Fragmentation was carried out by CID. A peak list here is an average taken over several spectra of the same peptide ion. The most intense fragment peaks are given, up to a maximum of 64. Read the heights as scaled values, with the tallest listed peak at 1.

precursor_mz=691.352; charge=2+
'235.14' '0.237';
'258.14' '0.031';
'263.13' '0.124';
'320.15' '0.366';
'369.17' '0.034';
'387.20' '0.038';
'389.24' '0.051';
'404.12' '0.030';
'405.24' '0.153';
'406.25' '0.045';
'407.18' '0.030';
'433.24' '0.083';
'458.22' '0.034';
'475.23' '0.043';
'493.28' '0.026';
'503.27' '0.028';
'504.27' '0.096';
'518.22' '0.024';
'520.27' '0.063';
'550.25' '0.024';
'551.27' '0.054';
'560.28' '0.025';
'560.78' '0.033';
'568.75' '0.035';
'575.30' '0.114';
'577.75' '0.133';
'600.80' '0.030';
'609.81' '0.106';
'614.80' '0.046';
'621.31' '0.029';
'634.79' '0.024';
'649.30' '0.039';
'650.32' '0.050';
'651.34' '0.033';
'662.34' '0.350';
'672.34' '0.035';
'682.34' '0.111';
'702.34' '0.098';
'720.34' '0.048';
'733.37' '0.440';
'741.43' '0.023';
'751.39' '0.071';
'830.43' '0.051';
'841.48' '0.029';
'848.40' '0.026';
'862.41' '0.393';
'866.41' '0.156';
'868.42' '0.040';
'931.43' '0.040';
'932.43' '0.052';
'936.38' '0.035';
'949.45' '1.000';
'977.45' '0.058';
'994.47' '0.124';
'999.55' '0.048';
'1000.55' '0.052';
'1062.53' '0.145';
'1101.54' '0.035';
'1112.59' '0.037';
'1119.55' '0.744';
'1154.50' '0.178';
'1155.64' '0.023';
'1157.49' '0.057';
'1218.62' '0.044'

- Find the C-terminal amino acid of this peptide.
  The residue is arginine (R).

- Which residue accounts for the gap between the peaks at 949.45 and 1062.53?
  Subtraction gives 113.08, which matches the residue mass of leucine or isoleucine (L/I) (113.08).

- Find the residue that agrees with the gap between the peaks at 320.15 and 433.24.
  Subtraction gives 113.09, which matches the residue mass of leucine or isoleucine (L/I) (113.08).

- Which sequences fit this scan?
  YVGLSEASADTIR [high, 99%]

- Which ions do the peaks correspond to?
  235.14: a2 | 258.14: internal-GLS | 263.13: b2 | 320.15: b3 | 389.24: y3 | 405.24: a4 | 406.25: a4 isotope | 433.24: b4 | 475.23: y9^2 | 504.27: y4 | 520.27: b5 | 551.27: y11-H2O^2 | 560.28: y11^2 | 560.78: y11^2 isotope | 575.30: y5 | 600.80: y12-H2O^2 | 609.81: y12^2 | 621.31: a6 | 649.30: b6 | 662.34: y6 | 682.34: precursor-H2O^2 | 702.34: b7-H2O | 720.34: b7 | 733.37: y7 | 862.41: y8 | 931.43: y9-H2O | 932.43: y9-NH3 | 949.45: y9 | 1062.53: y10 | 1101.54: y11-H2O | 1119.55: y11 | 1218.62: y12

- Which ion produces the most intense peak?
  The peak at m/z 949.45 is the ion y9, which here means the last 9 residues (SEASADTIR), charge 1+.

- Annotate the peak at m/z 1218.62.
  At m/z 1218.62: y12, corresponding to the last 12 residues (VGLSEASADTIR), charge 1+.